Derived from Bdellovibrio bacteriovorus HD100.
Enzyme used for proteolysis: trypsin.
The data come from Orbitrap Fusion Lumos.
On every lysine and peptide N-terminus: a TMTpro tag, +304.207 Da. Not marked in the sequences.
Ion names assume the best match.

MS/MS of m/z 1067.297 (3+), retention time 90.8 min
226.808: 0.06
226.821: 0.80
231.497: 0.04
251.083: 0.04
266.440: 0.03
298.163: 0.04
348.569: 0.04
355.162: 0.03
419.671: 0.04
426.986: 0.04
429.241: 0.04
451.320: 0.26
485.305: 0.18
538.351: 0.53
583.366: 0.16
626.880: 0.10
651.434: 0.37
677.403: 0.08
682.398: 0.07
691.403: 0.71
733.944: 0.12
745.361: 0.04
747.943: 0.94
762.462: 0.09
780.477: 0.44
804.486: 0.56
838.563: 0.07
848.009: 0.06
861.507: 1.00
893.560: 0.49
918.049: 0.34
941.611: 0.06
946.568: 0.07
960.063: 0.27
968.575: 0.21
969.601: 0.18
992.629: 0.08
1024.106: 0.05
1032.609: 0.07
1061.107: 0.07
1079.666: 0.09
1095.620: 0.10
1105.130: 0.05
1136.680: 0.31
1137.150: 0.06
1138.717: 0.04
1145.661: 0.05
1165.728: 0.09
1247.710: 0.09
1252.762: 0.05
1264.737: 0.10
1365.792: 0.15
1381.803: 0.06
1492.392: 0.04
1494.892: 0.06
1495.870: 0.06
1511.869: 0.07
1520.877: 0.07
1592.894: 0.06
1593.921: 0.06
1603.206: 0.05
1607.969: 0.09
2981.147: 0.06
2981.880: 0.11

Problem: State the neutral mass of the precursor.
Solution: 3198.869 Da = 3 × (m/z − 1.00728).

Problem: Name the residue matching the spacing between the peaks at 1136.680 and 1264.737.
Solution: The two peaks differ by 128.057; this matches glutamine (Q), residue mass 128.059.

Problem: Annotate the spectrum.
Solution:
451.320 y1
538.351 y2
651.434 y3
780.477 y4
893.560 y5
992.629 y6
1079.666 y7
1136.680 y8
1264.737 y9
1365.792 y10
838.563 b2
969.601 b3
485.305 b3++
1165.728 b5
583.366 b5++
1252.762 b6
626.880 b6++
1381.803 b7
691.403 b7++
1494.892 b8
747.943 b8++
1607.969 b9
804.486 b9++
861.507 b10++
918.049 b11++
968.575 b12++
1032.609 b13++
1061.107 b14++
762.462 y4-H2O
1247.710 y9-NH3
682.398 b7-H2O++
960.063 b12-NH3++
1095.620 b15-H2O++
941.611 a3

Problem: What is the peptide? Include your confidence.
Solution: TKMPVSELLNLTQGSVIELSK
Match probability: 99%
Other possibilities: -